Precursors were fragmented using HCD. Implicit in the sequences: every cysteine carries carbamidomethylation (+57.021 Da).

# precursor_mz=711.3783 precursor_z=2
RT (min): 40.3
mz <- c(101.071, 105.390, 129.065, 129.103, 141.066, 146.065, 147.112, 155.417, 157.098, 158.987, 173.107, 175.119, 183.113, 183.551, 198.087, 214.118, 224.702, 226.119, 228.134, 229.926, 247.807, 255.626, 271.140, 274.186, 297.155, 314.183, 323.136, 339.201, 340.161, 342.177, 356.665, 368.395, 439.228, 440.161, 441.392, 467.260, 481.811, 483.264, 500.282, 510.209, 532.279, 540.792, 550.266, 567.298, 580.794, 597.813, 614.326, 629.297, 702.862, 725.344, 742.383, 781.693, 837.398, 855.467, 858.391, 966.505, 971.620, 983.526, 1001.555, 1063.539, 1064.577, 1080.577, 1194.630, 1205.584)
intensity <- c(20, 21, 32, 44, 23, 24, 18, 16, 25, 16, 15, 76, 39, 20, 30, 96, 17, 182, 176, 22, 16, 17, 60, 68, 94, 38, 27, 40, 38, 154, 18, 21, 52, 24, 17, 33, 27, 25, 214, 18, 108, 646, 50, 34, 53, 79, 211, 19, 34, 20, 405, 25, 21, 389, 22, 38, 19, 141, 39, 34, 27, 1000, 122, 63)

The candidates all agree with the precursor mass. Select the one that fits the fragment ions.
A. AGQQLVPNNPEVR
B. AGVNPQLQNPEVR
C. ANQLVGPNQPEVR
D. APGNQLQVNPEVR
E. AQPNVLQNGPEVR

The peptide is AGVNPQLQNPEVR (B). Matched fragment ions of the b and y series: 5 for A, 15 for B, 4 for C, 6 for D and 4 for E.

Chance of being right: 99%
Peak assignments:
101.071 → a2
129.065 → b2
129.103 → int. GV-CO
157.098 → int. GV
175.119 → y1
214.118 → int. VN
226.119 → int. PQ
228.134 → b3
271.140 → int. GVN
274.186 → y2
314.183 → a4
339.201 → int. PQL
340.161 → int. NPQ
342.177 → b4
439.228 → b5
467.260 → int. PQLQ
500.282 → y4
532.279 → y9-NH3(2+)
540.792 → y9(2+)
550.266 → b6-NH3
597.813 → y10(2+)
614.326 → y5
702.862 → precursor-NH3(2+)
742.383 → y6
855.467 → y7
966.505 → y8-NH3
983.526 → y8
1080.577 → y9
1194.630 → y10